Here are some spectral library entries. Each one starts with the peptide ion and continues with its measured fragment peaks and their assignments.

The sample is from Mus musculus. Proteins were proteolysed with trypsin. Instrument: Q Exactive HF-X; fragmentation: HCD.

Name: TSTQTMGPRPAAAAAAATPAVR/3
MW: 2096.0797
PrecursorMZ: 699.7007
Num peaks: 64
147.11 15
171.15 13
173.09 12
173.13 18
175.12 31 y_1
189.09 24 b_2
199.14 15
213.09 23
213.16 14
217.97 19
217.99 21
218.01 19
230.11 21 internal TQ
239.10 13
244.13 13 internal AAT
246.15 19
254.11 11
259.09 13
274.19 13 y_2
275.21 15
284.19 27
294.18 15
298.20 20
314.13 12
327.20 44
336.32 11
355.43 11
371.12 13
389.25 13
426.27 19
442.28 49 y_4
466.77 12
485.29 17 y_11++
488.32 15
499.30 18
543.32 40 y_5
551.16 13
614.36 80 y_6
614.80 40
640.32 26
685.40 83 y_7
691.85 14
695.90 24 y_15++
696.39 23
723.43 56
724.41 100 y_16++
730.36 14
756.44 51 y_8
758.35 69
787.47 39
789.93 69 y_17++
790.92 21
815.43 20
827.47 34 y_9
837.00 31
840.45 88 y_18++
886.54 30
904.49 63 y_19++
904.97 39
914.42 15
927.46 34
955.01 38 y_20++
1176.58 23
1341.62 13
Confidence: high

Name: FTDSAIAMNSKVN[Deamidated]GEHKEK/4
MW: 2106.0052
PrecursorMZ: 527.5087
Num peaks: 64
147.11 13 y_1
157.13 16 internal AI-CO
159.08 21 internal SA
175.07 12 internal DS-CO
176.11 71
185.06 23 internal DS-H2O
185.13 13 internal AI
186.09 12
189.09 9 internal TD-CO
197.13 11
203.07 11 internal DS
217.08 21 internal TD
221.13 62 a_2
231.11 8 b_2-H2O
249.12 19 b_2
256.09 35 internal DSA-H2O
260.20 8
268.16 30
274.10 23 internal DSA
276.16 10 y_2
286.11 10 internal TDS-H2O
304.11 9 internal TDS
331.23 22
353.26 11
357.14 14
364.19 9 y_6++
375.15 10 internal TDSA
381.25 23
400.23 13
404.25 13 y_3
477.26 16
482.28 11
494.27 8
499.31 10
509.27 12
518.26 15
522.22 8 b_5
541.31 15 y_4
561.30 9
578.80 11 y_10++
627.31 11 y_11-NH3++
635.82 33 y_11++
692.33 11 y_12-H2O++
695.35 9
701.34 55 y_12++
702.36 15
709.40 14
727.38 24 y_6
727.86 16 y_13-H2O++
728.36 28 y_13-NH3++
736.86 100 y_13++
746.35 11
780.44 10
784.89 8 y_14-NH3++
793.40 38 y_14++
828.92 18 y_15++
842.40 24 y_7
856.46 16
867.39 24
872.44 16 y_16++
941.47 30 y_8
1069.54 9
1156.58 9 y_10
1270.62 8 y_11
Confidence: high

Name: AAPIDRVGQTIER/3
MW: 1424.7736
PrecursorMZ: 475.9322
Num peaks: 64
102.06 7 Imm-E
110.07 26
115.09 23 a_2
120.08 36
129.10 53
130.09 17
136.08 24
143.08 13 b_2
147.11 23
159.09 9
171.15 9
173.13 5
175.12 29 y_1
183.11 11
183.15 33
187.11 6
201.12 21
204.14 6
211.14 6
217.08 9
218.15 7
229.12 30
235.12 7
237.13 5
240.13 7 b_3
246.16 10
249.12 7
288.15 5
319.11 13
328.19 17
336.20 7
361.22 11
375.20 6
386.24 59
417.25 5 y_3
418.24 6
418.74 10
422.90 8
428.57 86 y_11+++
451.23 6
479.78 19 y_8++
488.28 7
499.30 13
503.28 6
505.29 15
517.26 7
518.30 10 y_4
523.30 22
529.29 11
530.29 13
537.29 78 y_9++
564.31 7
593.83 100 y_10++
603.31 7
622.37 29
632.34 6
633.84 6 y_11-NH3++
642.36 87 y_11++
664.34 7
703.37 7 y_6
721.44 19
766.41 6
797.38 6
836.46 25
Confidence: high

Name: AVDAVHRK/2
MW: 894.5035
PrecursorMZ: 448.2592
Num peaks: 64
70.07 8
72.08 28 Imm-V
73.05 3
84.08 7 Imm-K-NH3
86.10 7
91.06 5
110.07 6 Imm-H
120.08 21
129.10 9 y_1-H2O
130.09 3 y_1-NH3
136.08 2
143.12 100 a_2
147.11 5 y_1
149.04 2
159.08 2 internal DA-CO
166.09 3
167.06 4
168.06 2
169.05 2
171.11 35 b_2
175.12 5
187.07 2 internal DA
215.10 4 internal VD
217.03 2
217.05 3
220.64 4
223.06 2
249.12 4
270.17 3 y_4++
277.15 2
286.14 24 b_3
288.20 3
294.17 2 internal HR
303.21 9 y_2
305.69 18 y_5++
312.18 5
329.18 2 a_4
331.21 3
342.02 2
343.02 3
344.02 6
354.20 2 y_6-H2O++
354.70 2 y_6-NH3++
357.18 12 b_4
359.03 2
360.03 10
361.03 13
362.03 24
363.02 3
363.21 29 y_6++
384.21 3
403.74 2 y_7-H2O++
412.74 14 y_7++
423.25 2 y_3-NH3
439.26 3 precursor-H2O++
440.27 24 y_3
444.30 4
482.28 3
539.34 12 y_4
579.30 2
597.31 7
610.38 13 y_5
708.38 2 y_6-NH3
725.41 28 y_6
Confidence: high